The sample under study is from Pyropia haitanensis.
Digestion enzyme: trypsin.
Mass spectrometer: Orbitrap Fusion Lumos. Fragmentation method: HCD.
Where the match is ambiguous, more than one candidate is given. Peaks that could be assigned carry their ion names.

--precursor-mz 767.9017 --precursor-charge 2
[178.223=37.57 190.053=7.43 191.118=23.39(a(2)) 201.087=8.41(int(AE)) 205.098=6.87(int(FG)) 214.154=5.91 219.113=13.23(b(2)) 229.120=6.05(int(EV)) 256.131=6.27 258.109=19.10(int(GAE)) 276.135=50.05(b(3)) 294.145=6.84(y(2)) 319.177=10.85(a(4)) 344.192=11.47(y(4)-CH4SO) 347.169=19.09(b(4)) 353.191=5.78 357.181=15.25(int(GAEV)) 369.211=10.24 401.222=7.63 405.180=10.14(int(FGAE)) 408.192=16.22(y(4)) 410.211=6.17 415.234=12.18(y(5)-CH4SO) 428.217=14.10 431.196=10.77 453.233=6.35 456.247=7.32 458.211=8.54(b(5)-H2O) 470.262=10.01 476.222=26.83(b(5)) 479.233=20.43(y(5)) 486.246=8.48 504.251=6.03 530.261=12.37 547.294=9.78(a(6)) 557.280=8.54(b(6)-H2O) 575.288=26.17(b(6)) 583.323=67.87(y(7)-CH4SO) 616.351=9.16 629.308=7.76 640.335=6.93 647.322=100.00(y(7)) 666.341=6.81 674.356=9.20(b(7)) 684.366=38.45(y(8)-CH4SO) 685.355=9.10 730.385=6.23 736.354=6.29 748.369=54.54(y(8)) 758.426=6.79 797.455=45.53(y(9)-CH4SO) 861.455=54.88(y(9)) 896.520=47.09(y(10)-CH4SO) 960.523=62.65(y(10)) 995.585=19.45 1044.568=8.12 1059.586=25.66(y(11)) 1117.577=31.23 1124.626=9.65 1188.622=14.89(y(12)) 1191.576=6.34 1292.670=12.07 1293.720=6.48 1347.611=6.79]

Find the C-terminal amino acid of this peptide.
It is lysine (K).

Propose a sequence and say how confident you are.
AFGAEVVLTPAAGGM(ox)K, firm